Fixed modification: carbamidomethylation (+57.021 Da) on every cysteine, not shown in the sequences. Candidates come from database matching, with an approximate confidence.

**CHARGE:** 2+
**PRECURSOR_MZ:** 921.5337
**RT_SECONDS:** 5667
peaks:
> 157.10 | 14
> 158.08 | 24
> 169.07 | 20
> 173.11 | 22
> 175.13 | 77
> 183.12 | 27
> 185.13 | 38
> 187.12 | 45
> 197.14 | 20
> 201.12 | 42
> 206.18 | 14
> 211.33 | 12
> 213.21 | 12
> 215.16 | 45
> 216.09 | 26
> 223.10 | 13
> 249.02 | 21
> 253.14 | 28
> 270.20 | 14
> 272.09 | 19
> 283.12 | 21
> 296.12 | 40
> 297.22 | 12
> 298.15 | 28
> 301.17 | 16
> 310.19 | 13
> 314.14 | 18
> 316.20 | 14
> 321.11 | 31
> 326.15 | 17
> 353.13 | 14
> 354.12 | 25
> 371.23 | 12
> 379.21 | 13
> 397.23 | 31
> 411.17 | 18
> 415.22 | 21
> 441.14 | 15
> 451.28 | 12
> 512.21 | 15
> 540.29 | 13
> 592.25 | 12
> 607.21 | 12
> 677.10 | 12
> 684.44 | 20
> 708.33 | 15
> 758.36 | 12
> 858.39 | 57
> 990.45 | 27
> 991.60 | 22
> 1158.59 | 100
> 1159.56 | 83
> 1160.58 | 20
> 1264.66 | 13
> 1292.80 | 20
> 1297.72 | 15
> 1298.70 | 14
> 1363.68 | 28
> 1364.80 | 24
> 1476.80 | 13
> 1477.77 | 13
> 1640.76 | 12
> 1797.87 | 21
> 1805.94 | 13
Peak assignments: 175.13 [y1 +R], 451.28 [y3 +IY], 607.21 [y5 +GV], 708.33 [y6 +T], 990.45 [y9 +PAN], 1158.59 [y11 +PA], 201.12 [b2 +VT], 314.14 [b3 +L], 415.22 [b4 +T], 684.44 [b6 +LR], 1292.80 [b13], 157.10 [y1-H2O], 158.08 [y1-NH3], 321.11 [y2-NH3], 1297.72 [y12-NH3], 183.12 [b2-H2O], 296.12 [b3-H2O], 397.23 [b4-H2O], 173.11 [a2], 1159.56 [y11 13C], 1298.70 [y12-NH3 13C]
Leading candidate: VTLTLRPAPANTGVIYR
Chance of being right: 99%
Modified residues: none | Formula: C83H140N24O23 | Monoisotopic mass: 1841.0523 Da | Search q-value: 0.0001 | Stretches of unproven order: V1-T2, L5-R6, P7-A8, P9-N11, I15-Y16

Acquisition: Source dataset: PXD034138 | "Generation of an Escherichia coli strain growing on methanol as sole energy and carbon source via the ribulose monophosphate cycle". The biological material was derived from Escherichia coli. Sample conditions: material: cells. The proteins had been digested by trypsin. These spectra were measured on Orbitrap Fusion Lumos. Fragment tolerance: 0.5 m/z.